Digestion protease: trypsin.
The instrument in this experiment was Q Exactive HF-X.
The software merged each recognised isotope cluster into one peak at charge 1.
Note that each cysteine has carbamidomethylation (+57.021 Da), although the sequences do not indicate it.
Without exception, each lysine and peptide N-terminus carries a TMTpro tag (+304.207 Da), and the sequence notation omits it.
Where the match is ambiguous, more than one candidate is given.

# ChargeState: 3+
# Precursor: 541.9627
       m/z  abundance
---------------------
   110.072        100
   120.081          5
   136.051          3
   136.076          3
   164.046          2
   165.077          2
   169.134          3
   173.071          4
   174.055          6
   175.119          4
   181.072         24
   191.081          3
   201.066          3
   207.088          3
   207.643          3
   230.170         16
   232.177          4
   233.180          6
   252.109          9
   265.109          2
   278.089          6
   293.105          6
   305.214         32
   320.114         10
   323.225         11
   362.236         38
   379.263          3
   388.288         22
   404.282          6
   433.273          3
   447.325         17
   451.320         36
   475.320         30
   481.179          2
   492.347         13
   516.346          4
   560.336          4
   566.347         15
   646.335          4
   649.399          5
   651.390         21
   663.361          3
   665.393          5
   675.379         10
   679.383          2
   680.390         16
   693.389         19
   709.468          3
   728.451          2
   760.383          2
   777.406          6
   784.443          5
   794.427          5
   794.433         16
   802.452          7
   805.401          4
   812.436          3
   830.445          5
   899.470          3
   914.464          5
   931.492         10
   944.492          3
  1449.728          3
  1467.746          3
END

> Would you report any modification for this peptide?
The answer is yes: dioxidation on W3.

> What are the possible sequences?
GIW[Dioxidation]HNNDK
How sure: 0.90

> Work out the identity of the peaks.
110.072 is imm(H) | 252.109 is internal HN | 305.214 is intact tag | 362.236 is b_1 | 447.325 is a_2 | 451.320 is y_1 | 475.320 is b_2 | 481.179 is internal HNND | 566.347 is y_2 | 663.361 is y_3-NH3 | 665.393 is a_3 | 675.379 is b_3-H2O | 680.390 is y_3 | 693.389 is b_3 | 777.406 is y_4-NH3 | 794.433 is y_4 | 802.452 is a_4 | 812.436 is b_4-H2O | 830.445 is b_4 | 914.464 is y_5-NH3 | 931.492 is y_5 | 944.492 is b_5